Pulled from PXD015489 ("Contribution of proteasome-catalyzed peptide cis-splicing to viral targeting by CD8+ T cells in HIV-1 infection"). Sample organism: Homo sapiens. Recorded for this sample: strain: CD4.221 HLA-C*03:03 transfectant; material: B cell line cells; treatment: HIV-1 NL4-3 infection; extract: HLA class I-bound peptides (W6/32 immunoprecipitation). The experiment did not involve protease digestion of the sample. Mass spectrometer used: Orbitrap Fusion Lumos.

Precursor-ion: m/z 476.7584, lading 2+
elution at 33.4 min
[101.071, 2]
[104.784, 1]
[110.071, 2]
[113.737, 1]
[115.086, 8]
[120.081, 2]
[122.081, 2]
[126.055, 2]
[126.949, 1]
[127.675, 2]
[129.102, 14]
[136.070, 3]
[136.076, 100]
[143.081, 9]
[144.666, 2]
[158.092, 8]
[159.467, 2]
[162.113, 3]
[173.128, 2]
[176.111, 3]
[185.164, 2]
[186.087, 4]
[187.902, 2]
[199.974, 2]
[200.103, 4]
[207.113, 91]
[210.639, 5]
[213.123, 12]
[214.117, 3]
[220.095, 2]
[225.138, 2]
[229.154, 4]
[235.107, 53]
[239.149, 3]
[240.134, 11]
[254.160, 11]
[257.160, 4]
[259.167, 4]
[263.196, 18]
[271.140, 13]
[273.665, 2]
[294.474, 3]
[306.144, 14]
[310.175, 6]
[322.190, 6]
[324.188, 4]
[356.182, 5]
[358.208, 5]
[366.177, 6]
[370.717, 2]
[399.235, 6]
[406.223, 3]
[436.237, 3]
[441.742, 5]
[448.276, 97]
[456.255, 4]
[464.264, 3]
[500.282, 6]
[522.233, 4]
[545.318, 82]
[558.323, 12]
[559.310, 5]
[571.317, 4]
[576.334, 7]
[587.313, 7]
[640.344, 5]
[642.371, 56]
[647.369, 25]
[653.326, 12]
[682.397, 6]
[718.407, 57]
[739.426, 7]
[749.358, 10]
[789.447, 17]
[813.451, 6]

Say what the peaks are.
448.276 is y4, 576.334 is y5, 647.369 is y6, 324.188 is y6(2+), 718.407 is y7, 789.447 is y8, 235.107 is b2, 306.144 is b3, 558.323 is y5-18, 559.310 is y5-17, 207.113 is a2, 115.086 is internal AA-28, 143.081 is internal AA, 200.103 is internal AQ, 214.117 is internal AAA, 257.160 is internal QK, 271.140 is internal AAQ, 358.208 is internal QKT, 399.235 is internal AAQK, 101.071 is Imm-Q, 136.076 is Imm-Y

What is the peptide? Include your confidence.
YAAAQKTSL (confident)

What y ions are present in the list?
y4, y5, y6, y7 and y8.

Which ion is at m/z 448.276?
What appears at m/z 448.276 is y4, namely the last 4 residues (KTSL), charge 1+.

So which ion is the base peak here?
You are looking at Imm-Y at m/z 136.076, which corresponds to the immonium ion of tyrosine.